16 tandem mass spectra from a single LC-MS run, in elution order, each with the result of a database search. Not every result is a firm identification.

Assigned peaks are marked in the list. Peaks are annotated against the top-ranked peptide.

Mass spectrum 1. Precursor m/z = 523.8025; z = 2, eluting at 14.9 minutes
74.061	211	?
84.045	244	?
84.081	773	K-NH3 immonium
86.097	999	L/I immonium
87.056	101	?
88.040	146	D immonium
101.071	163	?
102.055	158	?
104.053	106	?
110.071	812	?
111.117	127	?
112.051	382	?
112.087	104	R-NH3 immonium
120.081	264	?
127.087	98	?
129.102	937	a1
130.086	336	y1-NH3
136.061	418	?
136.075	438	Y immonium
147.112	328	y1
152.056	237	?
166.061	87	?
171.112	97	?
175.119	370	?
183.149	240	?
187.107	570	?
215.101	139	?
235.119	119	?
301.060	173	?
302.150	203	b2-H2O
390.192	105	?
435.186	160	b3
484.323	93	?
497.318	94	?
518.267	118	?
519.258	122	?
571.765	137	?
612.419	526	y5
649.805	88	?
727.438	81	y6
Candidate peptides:
1) [+27.9949]-KYDPVIRK: unlikely, 20%
2) K[+27.9949]YDPVIRK: unlikely, 10%
Positional isomers that this scan does not fully resolve.

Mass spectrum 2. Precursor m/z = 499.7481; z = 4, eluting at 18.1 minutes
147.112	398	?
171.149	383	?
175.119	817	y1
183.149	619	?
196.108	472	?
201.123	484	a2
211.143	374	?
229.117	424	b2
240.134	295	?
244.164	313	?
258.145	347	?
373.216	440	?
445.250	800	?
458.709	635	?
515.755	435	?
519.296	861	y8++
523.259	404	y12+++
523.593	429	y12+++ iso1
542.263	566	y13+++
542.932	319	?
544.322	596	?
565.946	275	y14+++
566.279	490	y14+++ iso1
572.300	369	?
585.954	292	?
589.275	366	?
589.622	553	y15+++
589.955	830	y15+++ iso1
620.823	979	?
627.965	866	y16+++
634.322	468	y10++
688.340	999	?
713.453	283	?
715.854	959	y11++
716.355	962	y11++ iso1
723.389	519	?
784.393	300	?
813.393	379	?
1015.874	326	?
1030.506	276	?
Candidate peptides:
1) LDAAGHYDDHEIERVVR at M+1: confident, 99%

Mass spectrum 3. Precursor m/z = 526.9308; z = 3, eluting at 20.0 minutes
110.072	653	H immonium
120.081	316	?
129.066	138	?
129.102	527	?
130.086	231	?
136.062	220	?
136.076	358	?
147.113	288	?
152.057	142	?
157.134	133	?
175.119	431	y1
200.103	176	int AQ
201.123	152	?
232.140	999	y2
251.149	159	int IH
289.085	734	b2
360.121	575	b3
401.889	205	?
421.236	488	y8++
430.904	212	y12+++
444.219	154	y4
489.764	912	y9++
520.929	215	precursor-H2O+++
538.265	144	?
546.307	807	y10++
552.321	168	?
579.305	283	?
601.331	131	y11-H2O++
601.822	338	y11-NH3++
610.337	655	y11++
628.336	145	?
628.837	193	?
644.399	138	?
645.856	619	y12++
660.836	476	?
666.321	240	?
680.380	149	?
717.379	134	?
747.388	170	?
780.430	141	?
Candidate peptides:
1) [+27.9949]-EMAQIHGLARPDGR: probable, 90%

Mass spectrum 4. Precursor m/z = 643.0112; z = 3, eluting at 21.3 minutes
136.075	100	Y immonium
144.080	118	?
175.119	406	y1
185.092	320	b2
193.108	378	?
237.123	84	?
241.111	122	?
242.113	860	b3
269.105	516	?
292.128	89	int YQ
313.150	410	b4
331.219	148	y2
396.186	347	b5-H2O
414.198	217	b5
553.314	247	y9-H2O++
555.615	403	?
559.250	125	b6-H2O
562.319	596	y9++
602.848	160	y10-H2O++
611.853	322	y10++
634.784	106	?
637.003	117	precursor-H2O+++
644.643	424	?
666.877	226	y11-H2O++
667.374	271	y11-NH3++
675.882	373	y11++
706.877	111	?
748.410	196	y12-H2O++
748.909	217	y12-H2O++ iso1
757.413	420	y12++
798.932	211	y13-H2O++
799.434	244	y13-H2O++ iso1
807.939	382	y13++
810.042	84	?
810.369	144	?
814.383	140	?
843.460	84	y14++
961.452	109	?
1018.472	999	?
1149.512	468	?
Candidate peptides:
1) [+27.9949]-VGGATYQVPVEVRPDRR: probable, 90%

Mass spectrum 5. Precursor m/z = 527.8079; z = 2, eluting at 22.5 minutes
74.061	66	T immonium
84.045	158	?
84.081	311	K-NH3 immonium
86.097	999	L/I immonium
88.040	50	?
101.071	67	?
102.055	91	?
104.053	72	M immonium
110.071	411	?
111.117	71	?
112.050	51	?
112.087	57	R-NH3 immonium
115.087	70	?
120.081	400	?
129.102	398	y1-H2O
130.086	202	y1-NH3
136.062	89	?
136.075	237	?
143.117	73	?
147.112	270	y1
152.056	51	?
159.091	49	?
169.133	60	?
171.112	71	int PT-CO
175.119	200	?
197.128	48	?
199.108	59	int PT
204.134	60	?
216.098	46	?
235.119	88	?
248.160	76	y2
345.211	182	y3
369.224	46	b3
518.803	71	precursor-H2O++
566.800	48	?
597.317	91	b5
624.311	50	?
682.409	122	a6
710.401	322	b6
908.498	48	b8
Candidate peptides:
1) [+27.9949]-ALRPMLPTK: likely, 70%

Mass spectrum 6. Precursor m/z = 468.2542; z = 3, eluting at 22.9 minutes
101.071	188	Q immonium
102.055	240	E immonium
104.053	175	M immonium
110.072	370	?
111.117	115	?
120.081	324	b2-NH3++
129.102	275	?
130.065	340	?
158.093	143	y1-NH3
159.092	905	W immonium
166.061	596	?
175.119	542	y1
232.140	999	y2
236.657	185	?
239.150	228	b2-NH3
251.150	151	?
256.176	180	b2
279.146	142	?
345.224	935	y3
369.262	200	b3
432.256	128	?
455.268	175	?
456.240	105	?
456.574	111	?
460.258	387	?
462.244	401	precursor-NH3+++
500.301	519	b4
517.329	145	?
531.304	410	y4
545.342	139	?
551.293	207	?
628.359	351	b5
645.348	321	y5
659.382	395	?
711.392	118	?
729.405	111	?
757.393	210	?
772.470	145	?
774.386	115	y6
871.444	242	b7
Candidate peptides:
1) VRLMQENWIGR at M+1: confident, 99%

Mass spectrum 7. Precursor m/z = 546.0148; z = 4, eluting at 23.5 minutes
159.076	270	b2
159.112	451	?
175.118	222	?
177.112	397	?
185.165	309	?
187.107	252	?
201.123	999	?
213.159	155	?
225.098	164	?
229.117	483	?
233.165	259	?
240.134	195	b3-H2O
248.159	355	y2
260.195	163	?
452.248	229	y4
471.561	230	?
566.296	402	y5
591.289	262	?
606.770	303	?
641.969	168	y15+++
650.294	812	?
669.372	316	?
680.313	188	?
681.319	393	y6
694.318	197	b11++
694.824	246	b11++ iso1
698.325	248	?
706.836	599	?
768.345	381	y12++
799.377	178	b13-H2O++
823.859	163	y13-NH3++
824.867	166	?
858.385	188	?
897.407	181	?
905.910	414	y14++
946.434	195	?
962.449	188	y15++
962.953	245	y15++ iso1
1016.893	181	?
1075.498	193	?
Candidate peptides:
1) ASVLFQHRDDW[+31.9898]IDNGFTK: likely, 80%

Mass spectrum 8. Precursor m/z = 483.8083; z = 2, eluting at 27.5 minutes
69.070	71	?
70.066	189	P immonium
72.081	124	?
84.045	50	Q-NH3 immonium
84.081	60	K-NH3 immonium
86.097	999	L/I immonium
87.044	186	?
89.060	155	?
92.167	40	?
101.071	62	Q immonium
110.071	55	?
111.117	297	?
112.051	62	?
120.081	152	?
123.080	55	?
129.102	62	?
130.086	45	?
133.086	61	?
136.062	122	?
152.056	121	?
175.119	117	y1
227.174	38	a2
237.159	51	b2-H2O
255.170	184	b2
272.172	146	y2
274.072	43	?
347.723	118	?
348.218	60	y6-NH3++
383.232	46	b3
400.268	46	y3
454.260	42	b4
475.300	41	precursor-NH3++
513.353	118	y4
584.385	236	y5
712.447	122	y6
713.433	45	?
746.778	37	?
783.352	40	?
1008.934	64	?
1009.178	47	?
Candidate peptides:
1) [+27.9949]-LLQALKPR: probable, 85%

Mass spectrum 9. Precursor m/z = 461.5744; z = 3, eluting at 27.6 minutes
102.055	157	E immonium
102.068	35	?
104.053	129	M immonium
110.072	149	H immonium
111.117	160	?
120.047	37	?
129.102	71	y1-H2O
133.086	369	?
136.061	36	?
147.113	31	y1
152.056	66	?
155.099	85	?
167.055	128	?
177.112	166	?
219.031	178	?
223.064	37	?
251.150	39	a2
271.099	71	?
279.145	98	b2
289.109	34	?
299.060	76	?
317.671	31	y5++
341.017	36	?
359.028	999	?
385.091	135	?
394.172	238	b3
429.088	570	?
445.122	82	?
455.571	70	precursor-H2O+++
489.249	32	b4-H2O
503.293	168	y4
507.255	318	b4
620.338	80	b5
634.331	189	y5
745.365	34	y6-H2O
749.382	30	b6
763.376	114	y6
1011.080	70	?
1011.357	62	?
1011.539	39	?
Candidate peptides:
1) [+27.9949]-LHDLIEMAREK: probable, 85%

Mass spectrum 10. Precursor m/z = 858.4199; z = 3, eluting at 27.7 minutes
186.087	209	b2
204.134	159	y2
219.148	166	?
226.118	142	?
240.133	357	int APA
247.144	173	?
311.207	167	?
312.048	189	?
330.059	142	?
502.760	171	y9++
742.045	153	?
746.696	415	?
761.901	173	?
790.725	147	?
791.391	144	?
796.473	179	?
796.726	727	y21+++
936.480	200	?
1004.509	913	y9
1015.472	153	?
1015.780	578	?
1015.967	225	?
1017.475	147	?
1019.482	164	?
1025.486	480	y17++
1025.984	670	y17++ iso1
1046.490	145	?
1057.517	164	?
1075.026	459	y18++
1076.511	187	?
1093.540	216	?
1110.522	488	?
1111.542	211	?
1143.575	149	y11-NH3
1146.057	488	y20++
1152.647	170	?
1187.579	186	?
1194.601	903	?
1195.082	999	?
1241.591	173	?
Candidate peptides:
1) NAPAAVYELEHW[+31.9898]GVPFSRTPDGK: unlikely, 35%

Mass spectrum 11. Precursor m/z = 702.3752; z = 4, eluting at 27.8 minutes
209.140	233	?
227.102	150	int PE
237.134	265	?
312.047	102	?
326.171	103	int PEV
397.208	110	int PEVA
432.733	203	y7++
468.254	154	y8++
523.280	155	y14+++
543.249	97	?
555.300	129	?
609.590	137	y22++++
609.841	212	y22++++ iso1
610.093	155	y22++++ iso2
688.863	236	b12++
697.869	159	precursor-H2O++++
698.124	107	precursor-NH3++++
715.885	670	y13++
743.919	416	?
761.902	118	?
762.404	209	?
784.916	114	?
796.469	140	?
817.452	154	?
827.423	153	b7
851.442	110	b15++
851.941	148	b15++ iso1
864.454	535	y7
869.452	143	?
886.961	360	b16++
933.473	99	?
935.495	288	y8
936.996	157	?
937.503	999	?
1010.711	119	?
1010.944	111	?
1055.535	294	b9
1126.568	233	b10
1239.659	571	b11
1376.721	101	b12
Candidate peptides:
1) [+27.9949]-IDDTRVVIDAIHPEVAVAPDRFTTK: unlikely, 35%
2) IDDT[+27.9949]RVVIDAIHPEVAVAPDRFTTK: unlikely, 5%
Positional isomers that this scan does not fully resolve.

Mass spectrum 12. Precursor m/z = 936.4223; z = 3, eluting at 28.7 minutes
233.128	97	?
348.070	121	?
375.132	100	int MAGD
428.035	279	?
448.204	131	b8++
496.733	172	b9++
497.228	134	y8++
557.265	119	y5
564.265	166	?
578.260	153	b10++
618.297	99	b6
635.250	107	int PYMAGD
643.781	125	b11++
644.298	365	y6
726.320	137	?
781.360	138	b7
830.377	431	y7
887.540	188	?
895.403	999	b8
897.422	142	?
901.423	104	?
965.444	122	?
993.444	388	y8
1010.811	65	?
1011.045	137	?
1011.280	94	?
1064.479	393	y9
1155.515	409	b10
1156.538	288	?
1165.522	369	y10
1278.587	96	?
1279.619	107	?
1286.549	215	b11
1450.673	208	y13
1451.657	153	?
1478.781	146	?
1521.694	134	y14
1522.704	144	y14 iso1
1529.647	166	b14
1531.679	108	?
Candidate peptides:
1) [+27.9949]-IGPGQHYNPYMAGDLTAYWSGSHEK: likely, 80%

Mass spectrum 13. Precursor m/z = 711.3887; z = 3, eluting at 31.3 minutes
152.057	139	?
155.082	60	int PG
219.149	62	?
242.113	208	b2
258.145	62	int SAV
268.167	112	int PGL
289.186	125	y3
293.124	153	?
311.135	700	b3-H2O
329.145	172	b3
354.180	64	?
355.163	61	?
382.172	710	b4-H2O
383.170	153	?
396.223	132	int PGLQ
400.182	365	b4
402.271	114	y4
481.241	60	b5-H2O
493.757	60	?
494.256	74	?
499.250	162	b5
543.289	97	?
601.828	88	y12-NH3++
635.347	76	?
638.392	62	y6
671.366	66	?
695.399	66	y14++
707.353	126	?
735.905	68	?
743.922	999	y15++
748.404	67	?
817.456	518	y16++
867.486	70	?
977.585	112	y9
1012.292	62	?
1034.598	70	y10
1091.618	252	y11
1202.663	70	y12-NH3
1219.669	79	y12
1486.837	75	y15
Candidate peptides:
1) [+27.9949]-VNSAVFPGLQGGPLEHVIAAK: probable, 90%

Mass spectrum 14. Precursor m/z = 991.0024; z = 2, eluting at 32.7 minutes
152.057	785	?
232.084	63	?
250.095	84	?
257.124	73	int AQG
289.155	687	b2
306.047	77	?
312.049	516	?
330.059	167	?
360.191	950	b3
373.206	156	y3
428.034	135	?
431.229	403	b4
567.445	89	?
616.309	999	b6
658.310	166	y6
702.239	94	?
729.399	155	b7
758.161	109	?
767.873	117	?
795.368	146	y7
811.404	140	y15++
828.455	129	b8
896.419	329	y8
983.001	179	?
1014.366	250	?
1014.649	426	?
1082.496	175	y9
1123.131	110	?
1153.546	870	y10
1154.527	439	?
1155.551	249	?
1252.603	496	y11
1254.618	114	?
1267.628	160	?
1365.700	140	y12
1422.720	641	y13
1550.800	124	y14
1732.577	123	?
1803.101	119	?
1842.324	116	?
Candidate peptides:
1) [+27.9949]-FLAAQGLVAWTHGNNPEK: probable, 85%

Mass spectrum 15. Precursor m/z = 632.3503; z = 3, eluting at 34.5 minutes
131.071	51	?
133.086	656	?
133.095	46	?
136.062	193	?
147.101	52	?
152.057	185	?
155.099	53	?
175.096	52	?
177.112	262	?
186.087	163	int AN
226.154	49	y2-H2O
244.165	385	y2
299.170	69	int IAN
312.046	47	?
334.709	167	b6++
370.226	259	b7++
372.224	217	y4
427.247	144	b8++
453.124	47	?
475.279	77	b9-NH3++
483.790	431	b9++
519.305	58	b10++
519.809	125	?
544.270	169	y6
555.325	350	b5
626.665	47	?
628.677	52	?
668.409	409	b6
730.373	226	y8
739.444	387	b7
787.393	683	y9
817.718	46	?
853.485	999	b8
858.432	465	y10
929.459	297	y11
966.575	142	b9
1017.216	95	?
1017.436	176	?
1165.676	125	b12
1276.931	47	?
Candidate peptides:
1) [+27.9949]-RLASVIANLAAGVSGDGAPK: likely, 70%

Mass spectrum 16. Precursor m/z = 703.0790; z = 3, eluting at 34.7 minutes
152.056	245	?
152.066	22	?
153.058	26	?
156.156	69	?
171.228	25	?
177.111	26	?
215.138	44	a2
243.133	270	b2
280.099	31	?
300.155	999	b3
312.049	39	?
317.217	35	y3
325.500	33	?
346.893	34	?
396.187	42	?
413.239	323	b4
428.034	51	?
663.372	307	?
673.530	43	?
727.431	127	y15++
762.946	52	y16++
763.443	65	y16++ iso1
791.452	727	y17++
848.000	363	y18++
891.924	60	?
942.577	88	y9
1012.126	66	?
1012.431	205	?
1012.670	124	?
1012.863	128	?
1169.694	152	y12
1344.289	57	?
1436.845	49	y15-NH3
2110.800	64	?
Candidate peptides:
1) [+27.9949]-TLGLIGAGNIGGIVADRALGLK: possible, 40%

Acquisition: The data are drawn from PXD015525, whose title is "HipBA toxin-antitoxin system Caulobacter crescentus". Sample origin: Caulobacter vibrioides NA1000. Cells lysed by pressure disruption, TCA/acetone protein precipitation, Lys-C/trypsin digestion, SCX fractionation, Fe-IMAC phosphopeptide enrichment; nano-LC C18 reversed phase, Q Exactive data-dependent MS/MS, positive mode. The sample: strain: NA1000; material: cells; genotype: wild type; time: exponential phase; medium: PYE; extract: SCX fraction, IMAC phosphopeptide enrichment. Proteins were cut into peptides with trypsin. MS2 spectra: HCD, acquired on Q Exactive.